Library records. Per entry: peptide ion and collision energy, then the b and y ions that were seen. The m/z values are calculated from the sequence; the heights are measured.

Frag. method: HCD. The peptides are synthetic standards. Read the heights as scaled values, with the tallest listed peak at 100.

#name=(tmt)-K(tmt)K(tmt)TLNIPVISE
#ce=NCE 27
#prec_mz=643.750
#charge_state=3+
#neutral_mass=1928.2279
#mass;Abundance (%);assignment
791.537;100.0;b8^2+
235.092;89.9;y2
693.476;78.3;b6^2+
848.079;56.5;b9^2+
544.298;20.3;y5
348.177;18.8;y3
148.060;17.4;y1
636.934;15.9;b5^2+
891.595;7.2;b10^2+
579.913;2.9;b4^2+
742.002;2.9;b7^2+

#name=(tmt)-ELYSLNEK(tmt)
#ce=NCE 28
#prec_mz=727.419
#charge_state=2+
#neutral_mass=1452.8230
#mass;Abundance (%);assignment
359.213;100.0;b1
472.297;81.0;b2
376.276;62.0;y1
635.360;61.0;b3
819.477;59.0;y5
619.361;50.0;y3
982.541;44.0;y6
722.392;34.0;b4
1095.625;30.0;y7
732.445;28.0;y4
505.318;22.0;y2
835.476;21.0;b5
1078.562;16.0;b7
949.519;11.0;b6

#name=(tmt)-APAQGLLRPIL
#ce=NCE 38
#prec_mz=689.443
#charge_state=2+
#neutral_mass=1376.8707
#mass;Abundance (%);assignment
301.207;100.0;b1
1077.678;80.0;y10
518.827;50.0;b8^2+
654.377;23.0;b5
767.461;20.0;b6
342.239;14.0;y3
781.529;12.0;y7
597.356;11.0;b4
880.545;9.0;b7
469.297;8.0;b3
623.895;8.0;b10^2+
909.588;8.0;y8
980.625;8.0;y9
498.340;5.0;y4
398.260;4.0;b2
539.343;4.0;y10^2+
611.424;4.0;y5
567.353;3.0;b9^2+
245.186;2.0;y2
724.508;2.0;y6
1036.646;1.0;b8

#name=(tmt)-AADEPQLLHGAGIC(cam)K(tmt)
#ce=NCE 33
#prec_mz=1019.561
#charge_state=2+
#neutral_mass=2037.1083
#mass;Abundance (%);assignment
487.271;100.0;b3
834.471;91.0;y6
616.314;68.0;b4
971.529;66.0;y7
1067.593;45.0;b8
954.509;41.0;b7
1422.809;35.0;y11
841.425;32.0;b6
536.306;30.0;y2
706.412;29.0;y4
1084.614;26.0;y8
711.908;21.0;y11^2+
1204.652;20.0;b9
777.449;19.0;y5
376.276;16.0;y1
372.244;15.0;b2
1551.851;15.0;y12
301.207;14.0;b1
486.268;11.0;y7^2+
1197.698;11.0;y9
776.429;9.0;y12^2+
1261.674;7.0;b10
649.390;6.0;y3
695.370;6.0;b12^2+
1332.711;6.0;b11
631.341;5.0;b10^2+
713.367;5.0;b5
831.927;5.0;b14^2+
869.461;4.0;y14^2+
1389.732;4.0;b12
602.830;3.0;b9^2+
751.912;3.0;b13^2+
1737.916;3.0;y14